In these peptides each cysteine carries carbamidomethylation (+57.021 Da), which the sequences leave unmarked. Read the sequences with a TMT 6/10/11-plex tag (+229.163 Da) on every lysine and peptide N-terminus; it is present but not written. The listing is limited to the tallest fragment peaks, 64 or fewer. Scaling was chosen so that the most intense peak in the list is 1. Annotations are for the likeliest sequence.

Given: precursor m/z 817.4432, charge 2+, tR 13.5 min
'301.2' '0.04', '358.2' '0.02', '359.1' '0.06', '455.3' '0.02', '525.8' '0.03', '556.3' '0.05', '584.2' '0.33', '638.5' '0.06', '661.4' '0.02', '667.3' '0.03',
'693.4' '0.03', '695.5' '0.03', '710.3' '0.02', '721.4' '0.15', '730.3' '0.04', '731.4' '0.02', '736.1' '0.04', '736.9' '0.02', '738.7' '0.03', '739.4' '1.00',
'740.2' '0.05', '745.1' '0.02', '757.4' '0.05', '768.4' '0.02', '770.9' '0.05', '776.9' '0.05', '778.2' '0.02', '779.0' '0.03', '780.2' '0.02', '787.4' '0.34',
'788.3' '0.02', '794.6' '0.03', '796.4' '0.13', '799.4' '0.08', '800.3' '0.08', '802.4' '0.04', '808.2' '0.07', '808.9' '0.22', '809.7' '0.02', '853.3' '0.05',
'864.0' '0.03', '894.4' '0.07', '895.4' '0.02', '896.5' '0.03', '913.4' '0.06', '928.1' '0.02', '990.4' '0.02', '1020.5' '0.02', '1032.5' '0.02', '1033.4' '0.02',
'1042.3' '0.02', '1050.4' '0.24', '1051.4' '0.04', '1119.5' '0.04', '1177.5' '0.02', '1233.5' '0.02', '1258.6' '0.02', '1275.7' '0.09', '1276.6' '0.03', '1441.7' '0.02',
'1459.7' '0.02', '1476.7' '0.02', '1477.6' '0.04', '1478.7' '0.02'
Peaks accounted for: b1 = 301.2 | y3 = 359.1 | y9^2 = 525.8 | a4 = 556.3 | b4 = 584.2 | y12^2 = 667.3 | a5 = 693.4 | b5 = 721.4 | y7-NH3 = 799.4 | b6-H2O = 800.3 | y8-NH3 = 896.5 | y8 = 913.4 | b8 = 1020.5 | y9-NH3 = 1033.4 | y9 = 1050.4 | y9 13C = 1051.4 | b9 = 1119.5 | b10 = 1275.7 | b12 = 1459.7
Sequence: AGPEHPAMVRPSR
P(correct): 99%
Elemental formula: C67[13C]4H117N22[15N]O19S; Calculated monoisotopic mass: 1632.8721 Da; Explained intensity: 33%; Backbone bonds with an ion: 7 of 12; Protein match: Ras-interacting protein 1 (RASIP1, Q5U651); Species: Homo sapiens; Precursor neutral mass: 1632.872 Da; Residues the ladder does not order: G2-E4, P6-M8, P11-S12

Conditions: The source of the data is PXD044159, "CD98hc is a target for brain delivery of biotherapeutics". Sample from Homo sapiens. Proteins were cut into peptides with trypsin. Fragmentation by CID; spectra measured on Orbitrap Fusion. Fragment m/z values are accurate only to about 0.5.